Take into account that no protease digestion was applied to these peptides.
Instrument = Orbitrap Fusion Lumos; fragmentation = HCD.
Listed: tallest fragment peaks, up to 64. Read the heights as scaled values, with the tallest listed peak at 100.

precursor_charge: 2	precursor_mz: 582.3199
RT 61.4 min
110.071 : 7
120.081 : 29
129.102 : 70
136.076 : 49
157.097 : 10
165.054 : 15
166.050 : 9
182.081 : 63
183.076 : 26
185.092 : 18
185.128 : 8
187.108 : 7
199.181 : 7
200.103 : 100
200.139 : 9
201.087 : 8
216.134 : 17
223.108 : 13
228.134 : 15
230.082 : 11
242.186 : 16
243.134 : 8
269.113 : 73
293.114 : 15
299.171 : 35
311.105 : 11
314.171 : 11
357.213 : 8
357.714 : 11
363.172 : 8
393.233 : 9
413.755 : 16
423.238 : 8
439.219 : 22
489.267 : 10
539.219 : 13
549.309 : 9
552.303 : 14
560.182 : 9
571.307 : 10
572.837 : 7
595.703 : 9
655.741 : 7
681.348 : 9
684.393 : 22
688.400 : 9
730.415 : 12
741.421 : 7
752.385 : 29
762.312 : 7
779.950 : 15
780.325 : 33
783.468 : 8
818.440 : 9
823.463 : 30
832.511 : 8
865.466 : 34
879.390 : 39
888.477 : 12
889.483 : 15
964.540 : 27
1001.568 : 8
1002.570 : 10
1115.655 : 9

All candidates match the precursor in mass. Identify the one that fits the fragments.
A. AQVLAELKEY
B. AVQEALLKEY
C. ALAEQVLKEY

Option A. b and y ion matches: 9 for A, 5 for B and 4 for C.

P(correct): 0.99
Fragment ions: 200.103 [b2] | 182.081 [y1] | 136.076 [Y immonium] | 299.171 [b3] | 865.466 [y7] | 752.385 [y6] | 964.540 [y8] | 183.076 [b2-NH3] | 439.219 [y3] | 293.114 [y2-H2O] | 552.303 [y4] | 314.171 [internal-LAE] | 681.348 [y5]